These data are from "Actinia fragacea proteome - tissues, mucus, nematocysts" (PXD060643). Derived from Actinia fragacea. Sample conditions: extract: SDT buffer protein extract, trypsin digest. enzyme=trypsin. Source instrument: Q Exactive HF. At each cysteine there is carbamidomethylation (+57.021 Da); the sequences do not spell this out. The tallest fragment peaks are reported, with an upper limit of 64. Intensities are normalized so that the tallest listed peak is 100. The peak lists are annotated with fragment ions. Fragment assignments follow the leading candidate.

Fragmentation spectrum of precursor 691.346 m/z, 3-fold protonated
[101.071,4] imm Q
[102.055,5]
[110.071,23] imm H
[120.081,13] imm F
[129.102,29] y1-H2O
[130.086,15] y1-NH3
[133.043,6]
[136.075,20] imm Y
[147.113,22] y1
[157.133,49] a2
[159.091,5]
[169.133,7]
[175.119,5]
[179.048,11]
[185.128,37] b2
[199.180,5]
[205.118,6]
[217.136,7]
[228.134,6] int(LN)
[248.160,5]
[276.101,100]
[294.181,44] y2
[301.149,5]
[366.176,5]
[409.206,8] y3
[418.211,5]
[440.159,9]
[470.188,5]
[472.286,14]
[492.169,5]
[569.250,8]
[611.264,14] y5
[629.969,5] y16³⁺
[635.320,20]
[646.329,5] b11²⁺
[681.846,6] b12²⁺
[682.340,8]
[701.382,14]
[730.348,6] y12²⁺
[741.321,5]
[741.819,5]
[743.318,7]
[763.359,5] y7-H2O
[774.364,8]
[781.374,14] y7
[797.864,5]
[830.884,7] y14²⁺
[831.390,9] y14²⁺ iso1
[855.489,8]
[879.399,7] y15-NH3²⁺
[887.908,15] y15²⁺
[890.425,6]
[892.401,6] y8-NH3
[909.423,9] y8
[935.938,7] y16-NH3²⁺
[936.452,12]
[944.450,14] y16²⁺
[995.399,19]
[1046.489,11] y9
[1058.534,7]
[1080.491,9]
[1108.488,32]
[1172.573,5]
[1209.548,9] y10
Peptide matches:
#1 ALLNNSHLYHQAVSDDFK 0.99
PTMs: none; Molecular formula: C92H138N26O29; Monoisotopic mass: 2071.0123 Da; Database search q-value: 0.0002; From protein: Dihydrolipoyl dehydrogenase (LOC116287806, A0A6P8H1U8); Position in protein: 92-109; Order not shown by the fragments: A1-L2, N5-S6, H7-L8, S14-D15